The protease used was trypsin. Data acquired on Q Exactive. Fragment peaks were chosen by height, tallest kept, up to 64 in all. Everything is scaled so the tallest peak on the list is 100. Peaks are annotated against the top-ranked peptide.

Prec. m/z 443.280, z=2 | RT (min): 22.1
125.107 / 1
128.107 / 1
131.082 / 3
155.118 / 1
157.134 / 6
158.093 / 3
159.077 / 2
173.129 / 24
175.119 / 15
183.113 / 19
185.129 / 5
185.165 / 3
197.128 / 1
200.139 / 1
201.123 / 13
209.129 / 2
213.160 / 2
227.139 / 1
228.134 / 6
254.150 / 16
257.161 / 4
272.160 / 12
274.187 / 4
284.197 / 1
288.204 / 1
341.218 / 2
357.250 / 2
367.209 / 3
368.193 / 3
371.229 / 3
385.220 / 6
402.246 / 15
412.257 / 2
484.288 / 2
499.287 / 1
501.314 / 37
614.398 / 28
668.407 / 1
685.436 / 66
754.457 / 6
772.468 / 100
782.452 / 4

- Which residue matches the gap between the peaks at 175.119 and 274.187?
  The interval measures 99.068 and matches valine (V), residue mass 99.068.

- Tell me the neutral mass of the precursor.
  884.545 Da [(m/z − 1.00728) × 2].

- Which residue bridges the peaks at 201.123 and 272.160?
  The difference is 71.037, which corresponds to alanine (A), residue mass 71.037.

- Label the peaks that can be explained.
  175.119: y1 | 274.187: y2 | 402.246: y3 | 501.314: y4 | 614.398: y5 | 685.436: y6 | 772.468: y7 | 201.123: b2 | 272.160: b3 | 158.093: y1-NH3 | 257.161: y2-NH3 | 385.220: y3-NH3 | 484.288: y4-NH3 | 668.407: y6-NH3 | 754.457: y7-H2O | 183.113: b2-H2O | 254.150: b3-H2O | 173.129: a2 | 131.082: internal-SA-CO | 157.134: internal-AL-CO | 159.077: internal-SA | 185.129: internal-AL | 185.165: internal-LV-CO | 200.139: internal-VQ-CO | 213.160: internal-LV | 228.134: internal-VQ | 284.197: internal-ALV | 341.218: internal-LVQ | 371.229: internal-SALV | 412.257: internal-ALVQ

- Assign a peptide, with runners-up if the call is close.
  ISALVQVR
Probability: 0.99
Lower-ranked matches: none in contention

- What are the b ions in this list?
  b2 and b3.

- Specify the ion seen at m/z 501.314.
  m/z 501.314 is due to y4, that is, the last 4 residues (VQVR), charge 1+.

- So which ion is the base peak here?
  The peak at m/z 772.468 is assigned to y7, which represents the last 7 residues (SALVQVR), charge 1+.